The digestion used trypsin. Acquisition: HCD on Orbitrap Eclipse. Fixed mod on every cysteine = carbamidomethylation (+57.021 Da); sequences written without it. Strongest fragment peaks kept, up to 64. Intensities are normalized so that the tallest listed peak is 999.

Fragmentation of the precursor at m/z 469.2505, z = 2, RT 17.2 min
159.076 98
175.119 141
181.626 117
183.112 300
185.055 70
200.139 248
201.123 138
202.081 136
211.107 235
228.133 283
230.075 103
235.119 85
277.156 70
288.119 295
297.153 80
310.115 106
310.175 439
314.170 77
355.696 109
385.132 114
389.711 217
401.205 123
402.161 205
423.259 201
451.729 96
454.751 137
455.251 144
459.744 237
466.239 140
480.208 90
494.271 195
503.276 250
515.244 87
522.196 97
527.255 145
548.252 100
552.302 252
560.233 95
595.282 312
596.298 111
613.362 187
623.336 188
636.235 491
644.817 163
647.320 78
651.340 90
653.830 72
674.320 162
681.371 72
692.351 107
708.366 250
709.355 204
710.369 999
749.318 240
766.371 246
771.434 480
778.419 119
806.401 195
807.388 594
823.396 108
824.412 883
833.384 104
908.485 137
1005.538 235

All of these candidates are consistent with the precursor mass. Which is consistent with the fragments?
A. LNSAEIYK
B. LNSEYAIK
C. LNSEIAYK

Candidate A, LNSAEIYK. Number of matched b and y ions: 8 for A, 5 for B and 6 for C.

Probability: 99%
Explained peaks:
a2 200.14
b2-NH3 211.11
b2 228.13
internal SAE 288.12
b3-H2O 297.15
y2 310.18
internal AEI 314.17
internal NSAE 402.16
y3 423.26
b5 515.24
y4 552.30
y5 623.34
y6 710.37
y7-H2O 806.40
y7-NH3 807.39
y7 824.41
Probable second peptide in the scan: VNGEPHGTPEIVR, charge 3, m/z 468.91; its peaks: y1 175.12, y5 613.36, y7 771.43, y8 908.49, y9 1005.54